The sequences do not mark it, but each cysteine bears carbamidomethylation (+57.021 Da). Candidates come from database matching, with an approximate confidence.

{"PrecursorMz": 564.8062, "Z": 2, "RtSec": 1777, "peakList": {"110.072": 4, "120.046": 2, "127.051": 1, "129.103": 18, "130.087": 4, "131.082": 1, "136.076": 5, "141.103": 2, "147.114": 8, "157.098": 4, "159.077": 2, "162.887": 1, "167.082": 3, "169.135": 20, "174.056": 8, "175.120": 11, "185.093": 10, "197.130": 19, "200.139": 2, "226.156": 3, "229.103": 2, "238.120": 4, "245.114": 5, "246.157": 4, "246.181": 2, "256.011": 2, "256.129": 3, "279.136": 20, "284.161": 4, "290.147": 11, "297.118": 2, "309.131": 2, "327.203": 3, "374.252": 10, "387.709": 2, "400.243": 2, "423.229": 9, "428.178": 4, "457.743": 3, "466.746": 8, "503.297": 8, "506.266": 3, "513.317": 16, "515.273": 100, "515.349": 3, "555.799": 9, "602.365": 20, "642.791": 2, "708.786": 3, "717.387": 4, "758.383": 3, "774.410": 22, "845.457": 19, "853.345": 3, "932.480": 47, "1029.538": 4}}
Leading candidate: VPSAGDVEKAR 99%
Mods: none | Elemental formula: C47H81N15O17 | Theoretical neutral mass: 1127.5935 Da | Bonds covered: 10 of 10 | Observed mass: 1127.598 Da
Assignments: y10++ (515.273); y9 (932.480); y7 (774.410); y5 (602.365); a2 (169.135); b2 (197.130); y8 (845.457); y1 (175.120); internal-PS (185.093); y3 (374.252); y8++ (423.229); precursor-H2O++ (555.799); y4 (503.297); y9++ (466.746); internal-PSAGD (428.178); internal-PS-CO (157.098); b3 (284.161); y10 (1029.538); y6 (717.387); internal-PSA-H2O (238.120); y2 (246.157); y10-H2O++ (506.266); internal-PSA (256.129); y9-H2O++ (457.743); internal-PS-H2O (167.082); y7++ (387.709); internal-SA (159.077); internal-KA (200.139); internal-SA-CO (131.082)

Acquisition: Sample source (organism): Homo sapiens. Peptides were generated by digestion with trypsin. Fragmentation | HCD.